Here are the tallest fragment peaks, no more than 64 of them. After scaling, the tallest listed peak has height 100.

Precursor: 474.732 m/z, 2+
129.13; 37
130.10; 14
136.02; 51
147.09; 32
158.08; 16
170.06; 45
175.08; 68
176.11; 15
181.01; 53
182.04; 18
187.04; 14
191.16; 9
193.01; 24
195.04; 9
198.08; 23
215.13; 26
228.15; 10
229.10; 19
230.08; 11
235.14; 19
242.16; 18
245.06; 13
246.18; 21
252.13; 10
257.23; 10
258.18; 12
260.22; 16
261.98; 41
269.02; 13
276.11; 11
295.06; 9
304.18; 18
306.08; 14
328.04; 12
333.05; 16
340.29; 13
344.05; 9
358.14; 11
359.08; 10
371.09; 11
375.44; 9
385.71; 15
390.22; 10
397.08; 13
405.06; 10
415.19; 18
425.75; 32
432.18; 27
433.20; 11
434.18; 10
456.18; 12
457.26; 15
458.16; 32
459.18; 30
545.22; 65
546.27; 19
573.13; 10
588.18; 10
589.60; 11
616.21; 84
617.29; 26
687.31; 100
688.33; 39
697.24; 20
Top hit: NM[Oxidation]AALQER [99%]
Formula: C37H65N13O14S | Matched intensity: 36% | Cleavages seen: 6 of 7 | From protein: GRIP1-associated protein 1 (Gripap1, Q9JHZ4) | Neutral mass: 947.449 Da
Peak annotations:
175.08	y1
304.18	y2
432.18	y3
545.22	y4
616.21	y5
687.31	y6
261.98	b2
333.05	b3
245.06	b2-NH3
546.27	y4 13C
617.29	y5 13C
688.33	y6 13C

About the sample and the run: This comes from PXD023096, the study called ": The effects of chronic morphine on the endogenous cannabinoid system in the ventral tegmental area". Taxon: Rattus norvegicus. The sample: strain: Sprague Dawley; material: ventral tegmental area tissue; extract: RIPA lysate, SDS-PAGE in-gel trypsin digest. Instrument = Orbitrap Fusion Lumos. Low-resolution MS/MS; allow 0.5 m/z on fragment masses.